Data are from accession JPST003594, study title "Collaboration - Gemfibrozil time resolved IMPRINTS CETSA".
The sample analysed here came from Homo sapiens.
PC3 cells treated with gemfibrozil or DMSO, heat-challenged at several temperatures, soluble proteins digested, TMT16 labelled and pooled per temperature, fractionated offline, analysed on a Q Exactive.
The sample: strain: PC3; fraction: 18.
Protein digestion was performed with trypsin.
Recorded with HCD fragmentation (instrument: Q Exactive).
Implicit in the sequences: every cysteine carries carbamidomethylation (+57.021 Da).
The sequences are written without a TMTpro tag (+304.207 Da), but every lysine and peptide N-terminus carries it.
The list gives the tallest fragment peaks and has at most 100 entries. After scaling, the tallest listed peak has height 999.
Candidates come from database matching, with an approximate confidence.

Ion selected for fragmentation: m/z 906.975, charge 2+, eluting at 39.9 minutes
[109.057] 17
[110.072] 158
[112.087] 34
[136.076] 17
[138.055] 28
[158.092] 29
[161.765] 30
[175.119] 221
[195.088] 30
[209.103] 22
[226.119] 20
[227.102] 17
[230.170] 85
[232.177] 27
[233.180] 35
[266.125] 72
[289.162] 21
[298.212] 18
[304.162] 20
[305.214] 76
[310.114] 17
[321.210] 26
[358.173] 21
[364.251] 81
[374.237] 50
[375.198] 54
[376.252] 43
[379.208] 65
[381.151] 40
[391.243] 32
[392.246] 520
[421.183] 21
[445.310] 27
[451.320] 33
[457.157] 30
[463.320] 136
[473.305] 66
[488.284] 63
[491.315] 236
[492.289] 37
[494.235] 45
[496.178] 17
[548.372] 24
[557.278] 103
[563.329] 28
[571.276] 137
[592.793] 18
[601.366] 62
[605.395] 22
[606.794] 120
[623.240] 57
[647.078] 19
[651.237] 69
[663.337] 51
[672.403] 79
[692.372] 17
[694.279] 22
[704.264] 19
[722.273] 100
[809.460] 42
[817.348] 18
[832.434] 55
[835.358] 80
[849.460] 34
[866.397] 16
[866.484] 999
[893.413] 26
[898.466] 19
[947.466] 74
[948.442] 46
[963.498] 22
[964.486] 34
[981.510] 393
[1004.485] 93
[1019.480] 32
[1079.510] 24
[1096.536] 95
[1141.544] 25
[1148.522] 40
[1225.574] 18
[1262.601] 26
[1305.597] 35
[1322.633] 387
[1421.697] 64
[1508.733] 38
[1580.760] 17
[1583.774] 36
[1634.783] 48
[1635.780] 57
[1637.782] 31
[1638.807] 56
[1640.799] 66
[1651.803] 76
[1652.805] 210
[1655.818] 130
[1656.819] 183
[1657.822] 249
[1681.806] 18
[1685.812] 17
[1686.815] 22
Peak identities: [(175.12, "y1 +R"), (304.16, "y2 +E"), (375.20, "y3 +A"), (488.28, "y4 +L"), (601.37, "y5 +L"), (672.40, "y6 +A"), (809.46, "y7 +H"), (866.48, "y8 +G"), (981.51, "y9 +D"), (1096.54, "y10 +D"), (1225.57, "y11 +E"), (1322.63, "y12 +P"), (1421.70, "y13 +V"), (392.25, "b1 +S"), (491.32, "b2 +V"), (832.43, "b5 +PED"), (947.47, "b6 +D"), (1004.49, "b7 +G"), (1141.54, "b8 +H"), (571.28, "b8++"), (606.79, "b9++ +A"), (663.34, "b10++ +L"), (158.09, "y1-NH3"), (358.17, "y3-NH3"), (849.46, "y8-NH3"), (963.50, "y9-H2O"), (964.49, "y9-NH3"), (1079.51, "y10-NH3"), (1305.60, "y12-NH3"), (473.31, "b2-H2O"), (364.25, "a1"), (463.32, "a2"), (898.47, "precursor-NH3++"), (195.09, "int(GH)"), (209.10, "int(HA)"), (227.10, "int(PE)"), (266.13, "int(GHA)"), (298.21, "int(ALL)"), (310.11, "int(DGH)"), (379.21, "int(GHAL)"), (381.15, "int(DGHA)"), (457.16, "int(PEDD)"), (651.24, "int(PEDDGH)"), (110.07, "Imm-H"), (112.09, "Imm-R-NH3"), (305.21, "intact tag")]
Ranked matches: {"SVPEDDGHALLAER": "99%"}
Modified residues: only the fixed ones; Formula: C71[13C]7H126N20[15N]2O27; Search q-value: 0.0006; Precursor neutral mass: 1811.935 Da; Order not fixed by the main ion series: none